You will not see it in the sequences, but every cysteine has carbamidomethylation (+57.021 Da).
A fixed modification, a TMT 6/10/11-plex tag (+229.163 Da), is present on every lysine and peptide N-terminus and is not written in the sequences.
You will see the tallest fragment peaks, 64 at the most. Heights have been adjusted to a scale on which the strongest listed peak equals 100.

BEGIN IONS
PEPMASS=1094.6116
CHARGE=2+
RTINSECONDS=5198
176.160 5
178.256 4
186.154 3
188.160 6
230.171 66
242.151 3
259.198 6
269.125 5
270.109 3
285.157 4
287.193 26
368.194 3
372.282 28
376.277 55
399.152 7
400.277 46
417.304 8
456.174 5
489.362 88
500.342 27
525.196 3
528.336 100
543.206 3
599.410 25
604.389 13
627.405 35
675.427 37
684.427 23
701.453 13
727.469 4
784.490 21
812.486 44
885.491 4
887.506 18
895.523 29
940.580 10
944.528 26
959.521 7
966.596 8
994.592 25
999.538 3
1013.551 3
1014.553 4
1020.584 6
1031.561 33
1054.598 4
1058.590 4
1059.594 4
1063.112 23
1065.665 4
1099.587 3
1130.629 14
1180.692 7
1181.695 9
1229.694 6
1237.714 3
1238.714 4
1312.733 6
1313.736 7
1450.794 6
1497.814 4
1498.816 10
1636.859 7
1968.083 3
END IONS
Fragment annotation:
376.277 y1
489.362 y2
604.389 y3
675.427 y4
887.506 y6
944.528 y7
1031.561 y8
1130.629 y9
1229.694 y10
287.193 b1
400.277 b2
528.336 b3
627.405 b4
684.427 b5
812.486 b6
959.521 b7
1058.590 b8
1013.551 y8-H2O
1312.733 y11-CH4SO
1497.814 y13-CH4SO
895.523 b7-CH4SO
994.592 b8-CH4SO
1180.692 b10-CH4SO
1237.714 b11-CH4SO
259.198 a1
372.282 a2
500.342 a3
599.410 a4
784.490 a6
242.151 LQ internal
270.109 GPD internal
285.157 QVG internal
399.152 PDAD internal
230.171 tag ion
1014.553 y8-H2O 13C
1059.594 b8 13C
1181.695 b10-CH4SO 13C
1238.714 b11-CH4SO 13C
1313.736 y11-CH4SO 13C
Proposed peptide: GLQVGQM[Oxidation]VVSGPDADIK
Conf.: confident, 99%
Lower-ranked matches: n/a
Modifications: oxidation on M7
Precursor error: +5.1 ppm
Share of listed intensity explained: 85%
Bonds covered: 15 of 16
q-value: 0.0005
Source protein: Large ribosomal subunit protein uL2 (rplB, B8G1W9)
Position in protein: 109-125
Protein's organism: Desulfitobacterium hafniense
Precursor neutral mass: 2187.209 Da
Order not fixed by the main ion series: P12-D13

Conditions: The sample is from Desulfitobacterium hafniense DCB-2. The sample: strain: DCB-2; material: cells; extract: OFF-Gel peptide fraction; fraction: 01. Enzyme used for proteolysis: trypsin. Instrument: Orbitrap Fusion Lumos (fragmentation by HCD).